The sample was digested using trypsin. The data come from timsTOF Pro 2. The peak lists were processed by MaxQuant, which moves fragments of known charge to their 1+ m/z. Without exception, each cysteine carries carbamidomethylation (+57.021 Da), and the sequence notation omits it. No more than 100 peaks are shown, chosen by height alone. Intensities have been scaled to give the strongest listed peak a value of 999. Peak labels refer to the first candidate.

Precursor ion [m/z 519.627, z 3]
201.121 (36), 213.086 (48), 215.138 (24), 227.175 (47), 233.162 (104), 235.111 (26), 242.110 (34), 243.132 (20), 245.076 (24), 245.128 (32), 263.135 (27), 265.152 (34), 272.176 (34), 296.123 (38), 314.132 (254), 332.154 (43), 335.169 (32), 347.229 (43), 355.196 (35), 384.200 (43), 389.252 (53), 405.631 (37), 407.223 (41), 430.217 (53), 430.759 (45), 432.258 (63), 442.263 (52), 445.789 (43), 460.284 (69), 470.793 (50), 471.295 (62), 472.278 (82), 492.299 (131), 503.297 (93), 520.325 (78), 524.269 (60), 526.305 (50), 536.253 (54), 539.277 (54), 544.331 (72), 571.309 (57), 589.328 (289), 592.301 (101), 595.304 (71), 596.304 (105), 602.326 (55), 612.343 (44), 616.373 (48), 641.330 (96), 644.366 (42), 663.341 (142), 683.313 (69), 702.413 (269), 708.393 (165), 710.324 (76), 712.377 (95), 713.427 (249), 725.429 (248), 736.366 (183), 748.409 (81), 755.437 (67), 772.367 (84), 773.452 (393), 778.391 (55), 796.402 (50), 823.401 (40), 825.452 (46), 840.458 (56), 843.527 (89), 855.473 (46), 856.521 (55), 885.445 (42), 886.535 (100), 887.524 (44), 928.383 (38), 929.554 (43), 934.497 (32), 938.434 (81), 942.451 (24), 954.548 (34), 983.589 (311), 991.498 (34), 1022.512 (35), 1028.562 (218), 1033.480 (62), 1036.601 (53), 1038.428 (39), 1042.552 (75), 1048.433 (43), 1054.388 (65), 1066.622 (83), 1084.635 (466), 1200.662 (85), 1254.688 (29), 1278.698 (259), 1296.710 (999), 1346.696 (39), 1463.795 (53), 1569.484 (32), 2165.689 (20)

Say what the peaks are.
- y3 +NKK, 389.252
- y4 +A, 460.284
- y5 +E, 589.328
- y6 +L, 702.413
- y7 +A, 773.452
- y8 +L, 886.535
- y9 +P, 983.589
- y9++, 492.299
- y10 +T, 1084.635
- y12 +PD, 1296.710
- b8, 855.473
- y5-H2O, 571.309
- y7-H2O, 755.437
- y10-H2O, 1066.622
- y12-H2O, 1278.698
- a2, 233.162
- internal-PD, 213.086
- internal-LE-CO, 215.138
- internal-LE, 243.132
- internal-FP, 245.128
- internal-PDT-H2O, 296.123
- internal-PDT, 314.132
- internal-PDTPL, 524.269
- internal-PDTPLA, 595.304

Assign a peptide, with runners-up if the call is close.
1) LFPDTPLALEANKK (confidence 0.99)

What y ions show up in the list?
y3, y4, y5, y6, y7, y8, y9, y10 and y12.

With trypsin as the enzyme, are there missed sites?
1, C-terminal to K13.

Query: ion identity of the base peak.
m/z 1296.710 is identified as y12, representing the last 12 residues (PDTPLALEANKK), charge 1+.